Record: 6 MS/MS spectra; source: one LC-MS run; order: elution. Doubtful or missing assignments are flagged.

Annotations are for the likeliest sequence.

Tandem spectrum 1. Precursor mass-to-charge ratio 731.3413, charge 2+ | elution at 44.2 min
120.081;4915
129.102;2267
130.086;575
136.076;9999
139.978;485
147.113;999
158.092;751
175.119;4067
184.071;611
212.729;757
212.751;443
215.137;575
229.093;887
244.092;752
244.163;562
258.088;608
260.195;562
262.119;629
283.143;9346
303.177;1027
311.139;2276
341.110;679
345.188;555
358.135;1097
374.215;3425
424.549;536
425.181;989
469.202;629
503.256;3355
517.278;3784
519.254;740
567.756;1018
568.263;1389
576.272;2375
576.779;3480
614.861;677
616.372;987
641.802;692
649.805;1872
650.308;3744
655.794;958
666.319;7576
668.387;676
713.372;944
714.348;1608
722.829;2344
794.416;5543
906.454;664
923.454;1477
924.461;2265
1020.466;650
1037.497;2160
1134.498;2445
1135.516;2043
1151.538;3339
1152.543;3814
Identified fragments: imm(F) (120.081), imm(Y) (136.076), y(1)-NH3 (158.092), y(1) (175.119), int NN (229.093), int NE (244.092), int FN (262.119), a(2) (283.143), y(2) (303.177), b(2) (311.139), int NNE (358.135), y(3) (374.215), b(3) (425.181), y(4) (503.256), y(8) 2+ (519.254), y(9)-NH3 2+ (567.756), y(9) 2+ (576.272), y(10) 2+ (649.805), y(5) (666.319), precursor-NH3 2+ (722.829), y(6) (794.416), y(7) (923.454), y(8)-NH3 (1020.466), y(8) (1037.497), y(9) (1151.538), y(9) M+1 (1152.543)
Sequence: YFNNEKYEAQR, near certain
Elemental formula: C65H92N18O21 | Source protein: Iron-sulfur clusters transporter ABCB7, mitochondrial (Abcb7, Q61102) | Location: 345-355 | Measured neutral mass: 1460.668 Da

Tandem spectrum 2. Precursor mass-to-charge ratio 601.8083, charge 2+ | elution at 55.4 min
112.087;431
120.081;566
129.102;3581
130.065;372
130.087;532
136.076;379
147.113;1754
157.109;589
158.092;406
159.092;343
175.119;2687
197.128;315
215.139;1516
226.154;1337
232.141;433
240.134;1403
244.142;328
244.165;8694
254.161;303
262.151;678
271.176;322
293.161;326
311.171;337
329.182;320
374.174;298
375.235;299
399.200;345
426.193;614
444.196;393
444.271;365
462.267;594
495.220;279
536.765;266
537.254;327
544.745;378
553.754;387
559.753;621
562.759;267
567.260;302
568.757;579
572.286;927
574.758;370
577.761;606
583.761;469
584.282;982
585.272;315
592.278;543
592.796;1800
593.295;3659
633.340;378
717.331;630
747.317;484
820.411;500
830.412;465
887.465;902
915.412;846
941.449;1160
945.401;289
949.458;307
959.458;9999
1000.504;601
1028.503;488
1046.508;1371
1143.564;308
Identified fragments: imm(R-NH3) (112.087), imm(F) (120.081), y(1)-H2O (157.109), y(1)-NH3 (158.092), y(1) (175.119), b(2) (254.161), y(2)-NH3 (271.176), precursor-H2O 2+ (592.796), precursor-NH3 2+ (593.295), b(6) (747.317), y(7) (820.411), b(8) (915.412), y(8) (949.458), a(9) (1000.504), b(9) (1028.503), y(9) (1046.508)
Sequence: RPEC[Carbamidomethyl]FGPALR, near certain
Elemental formula: C52H83N17O14S | Measured neutral mass: 1201.602 Da

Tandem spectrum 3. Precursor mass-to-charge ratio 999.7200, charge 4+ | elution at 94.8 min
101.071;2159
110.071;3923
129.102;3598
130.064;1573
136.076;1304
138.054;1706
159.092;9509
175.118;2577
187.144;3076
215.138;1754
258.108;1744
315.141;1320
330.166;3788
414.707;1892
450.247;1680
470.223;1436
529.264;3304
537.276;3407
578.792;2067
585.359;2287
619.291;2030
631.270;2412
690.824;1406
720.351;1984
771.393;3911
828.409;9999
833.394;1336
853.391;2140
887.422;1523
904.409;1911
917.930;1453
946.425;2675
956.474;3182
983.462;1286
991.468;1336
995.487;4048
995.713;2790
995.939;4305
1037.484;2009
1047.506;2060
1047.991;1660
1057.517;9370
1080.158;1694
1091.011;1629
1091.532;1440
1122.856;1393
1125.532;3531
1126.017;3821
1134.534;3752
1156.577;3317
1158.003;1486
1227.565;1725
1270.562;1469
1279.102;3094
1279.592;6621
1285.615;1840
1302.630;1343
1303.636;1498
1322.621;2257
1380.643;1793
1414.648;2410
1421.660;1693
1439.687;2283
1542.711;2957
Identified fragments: imm(Q) (101.071), imm(H) (110.071), imm(W) (159.092), y(1) (175.118), a(2) (187.144), b(2) (215.138), int QE (258.108), b(3) (330.166), y(7) 2+ (414.707), y(3) (450.247), y(8)-NH3 2+ (470.223), y(9) 2+ (529.264), y(4) (537.276), y(10) 2+ (578.792), b(5) (631.270), b(13) 2+ (720.351), y(6) (771.393), y(7) (828.409), b(7) (887.422), b(24) 3+ (904.409), y(8) (956.474), b(18) 2+ (983.462), b(19) 2+ (1047.506), y(9) (1057.517), b(20) 2+ (1091.011), b(21)-H2O 2+ (1125.532), b(21)-NH3 2+ (1126.017), b(21) 2+ (1134.534), y(10) (1156.577), y(20)-NH3 2+ (1158.003), b(22) 2+ (1227.565), y(22)-NH3 2+ (1270.562), y(22) 2+ (1279.102), y(11) (1285.615), b(12) (1302.630), b(12) M+1 (1303.636), y(12) (1414.648), b(13)-H2O (1421.660), b(13) (1439.687), y(13) (1542.711)
Sequence: TLDWDKQGSTAVHPQEATQSSWQEEVTQGPHSFQR, near certain
Elemental formula: C172H255N51O60 | Source protein: Ankyrin-1 (Ank1, Q02357) | Location: 1689-1723 | Measured neutral mass: 3994.851 Da

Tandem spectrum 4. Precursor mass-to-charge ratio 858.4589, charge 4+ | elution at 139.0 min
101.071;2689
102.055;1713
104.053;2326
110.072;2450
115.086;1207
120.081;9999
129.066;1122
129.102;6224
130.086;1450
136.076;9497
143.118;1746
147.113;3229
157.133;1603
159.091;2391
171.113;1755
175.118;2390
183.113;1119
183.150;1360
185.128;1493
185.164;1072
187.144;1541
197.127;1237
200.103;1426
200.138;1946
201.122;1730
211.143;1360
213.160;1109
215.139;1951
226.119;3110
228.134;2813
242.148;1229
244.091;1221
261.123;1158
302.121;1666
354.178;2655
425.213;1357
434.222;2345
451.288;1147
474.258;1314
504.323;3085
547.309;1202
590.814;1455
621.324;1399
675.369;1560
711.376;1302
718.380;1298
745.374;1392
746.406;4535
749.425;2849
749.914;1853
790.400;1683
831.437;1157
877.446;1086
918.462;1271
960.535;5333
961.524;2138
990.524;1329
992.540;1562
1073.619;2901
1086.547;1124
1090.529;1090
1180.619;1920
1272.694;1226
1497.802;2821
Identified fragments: imm(Q) (101.071), imm(E) (102.055), imm(M) (104.053), imm(F) (120.081), int GA (129.066), y(1)-H2O (129.102), y(1)-NH3 (130.086), imm(Y) (136.076), int GL-CO (143.118), y(1) (147.113), int AI-CO (157.133), int GL (171.113), int AI (185.128), int LV-CO (185.164), int IT-CO (187.144), int IT-H2O (197.127), int QA (200.103), int LV (213.160), int IT (215.139), int PQ (226.119), int GLG (228.134), int QI (242.148), int YP (261.123), int PQQ (354.178), int PQQA (425.213), y(4) (434.222), b(4) (504.323), y(5) (547.309), b(10) 2+ (590.814), y(6) (675.369), b(13) 2+ (711.376), y(7) (746.406), y(14) 2+ (749.425), b(16)-NH3 2+ (877.446), y(9) (960.535), y(10) (1073.619), b(10) (1180.619), y(12) (1272.694), y(14) (1497.802)
Sequence: KLVYPPFFMGLGASVYYPQQAITIAQITGEK, very likely
Elemental formula: C163H248N36O43S | Source protein: MICOS complex subunit Mic26 (Apoo, Q9DCZ4) | Location: 135-165 | Measured neutral mass: 3429.806 Da

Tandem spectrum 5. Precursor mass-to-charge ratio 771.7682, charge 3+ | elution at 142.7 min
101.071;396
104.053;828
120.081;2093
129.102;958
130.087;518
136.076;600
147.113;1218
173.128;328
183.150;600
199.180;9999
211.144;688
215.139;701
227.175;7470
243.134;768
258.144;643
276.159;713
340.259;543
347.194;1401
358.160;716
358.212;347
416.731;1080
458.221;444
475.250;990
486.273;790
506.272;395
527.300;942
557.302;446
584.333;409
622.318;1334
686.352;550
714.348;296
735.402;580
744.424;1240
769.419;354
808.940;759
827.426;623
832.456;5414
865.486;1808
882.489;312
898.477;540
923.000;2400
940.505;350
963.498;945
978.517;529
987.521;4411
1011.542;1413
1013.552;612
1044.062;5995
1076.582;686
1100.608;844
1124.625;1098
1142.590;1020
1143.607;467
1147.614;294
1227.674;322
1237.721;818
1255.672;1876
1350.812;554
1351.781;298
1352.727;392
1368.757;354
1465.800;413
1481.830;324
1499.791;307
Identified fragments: imm(Q) (101.071), imm(M) (104.053), imm(F) (120.081), y(1)-H2O (129.102), y(1)-NH3 (130.087), y(1) (147.113), int PL-CO (183.150), a(2) (199.180), int PL (211.144), int IE-CO (215.139), b(2) (227.175), int IE (243.134), y(2)-H2O (258.144), y(2) (276.159), b(3) (340.259), y(3) (347.194), int IED (358.160), int PLF (358.212), y(7) 2+ (416.731), y(4)-NH3 (458.221), y(4) (475.250), int PLFQ (486.273), b(9) 2+ (527.300), b(5) (584.333), y(5) (622.318), int PLFQAE (686.352), y(6) (735.402), y(13) 2+ (744.424), y(14) 2+ (808.940), y(7) (832.456), y(15) 2+ (865.486), y(16) 2+ (923.000), y(8) (963.498), y(17)-H2O 2+ (978.517), y(17) 2+ (987.521), y(18) 2+ (1044.062), y(9) (1076.582), y(19) 2+ (1100.608), y(10) (1147.614), b(11) (1237.721), b(12) (1350.812), b(13) (1481.830)
Sequence: LLIEDLEARIALMPLFQAEK, near certain
Elemental formula: C106H177N25O30S | Source protein: NADH dehydrogenase [ubiquinone] 1 alpha subcomplex subunit 13 (Ndufa13, Q9ERS2) | Location: 60-79 | Measured neutral mass: 2312.283 Da

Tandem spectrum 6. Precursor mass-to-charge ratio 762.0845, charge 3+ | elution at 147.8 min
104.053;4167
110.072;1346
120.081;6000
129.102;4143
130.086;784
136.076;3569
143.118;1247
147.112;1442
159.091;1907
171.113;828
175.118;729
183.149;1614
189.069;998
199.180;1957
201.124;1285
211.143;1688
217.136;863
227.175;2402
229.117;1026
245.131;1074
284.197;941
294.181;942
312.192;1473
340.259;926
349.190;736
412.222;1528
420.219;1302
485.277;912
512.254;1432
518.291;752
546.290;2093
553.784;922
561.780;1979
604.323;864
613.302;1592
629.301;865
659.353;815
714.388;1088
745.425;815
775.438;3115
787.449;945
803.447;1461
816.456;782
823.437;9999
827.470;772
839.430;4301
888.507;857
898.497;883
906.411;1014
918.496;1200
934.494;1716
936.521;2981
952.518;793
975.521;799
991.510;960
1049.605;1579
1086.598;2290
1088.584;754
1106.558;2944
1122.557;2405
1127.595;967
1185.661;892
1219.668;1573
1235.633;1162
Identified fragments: imm(M) (104.053), y(1)-H2O (129.102), y(1)-NH3 (130.086), imm(Y) (136.076), y(1) (147.112), b(2) (189.069), int GLL (284.197), int PLT-H2O (294.181), int PLT (312.192), int LLL (340.259), y(3) (349.190), y(7) 2+ (412.222), y(4) (512.254), int PLTYA (546.290), b(10) 2+ (561.780), y(5) (613.302), b(7) (803.447), y(7) (823.437), b(15)-H2O 2+ (827.470), b(8) (934.494), y(8) (936.521), y(9) (1049.605), b(10) (1122.557), b(11) (1235.633)
Sequence: MGLKM[Oxidation]LLMMGLLLPLTYAMK, toss-up; else MGLKMLLM[Oxidation]MGLLLPLTYAMK, long shot; else MGLKMLLMM[Oxidation]GLLLPLTYAMK, long shot
The site of the modification is ambiguous.
Source protein: Cytochrome c1, heme protein, mitochondrial (Cyc1, Q9D0M3) | Location: 288-307 | Measured neutral mass: 2283.232 Da

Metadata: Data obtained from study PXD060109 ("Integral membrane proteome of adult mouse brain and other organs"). The sample was obtained from Mus musculus. Conditions of this sample: genotype: wild type; material: heart; extract: integral membrane fraction (carbonate-extracted); time: adult. The proteins had been digested by trypsin.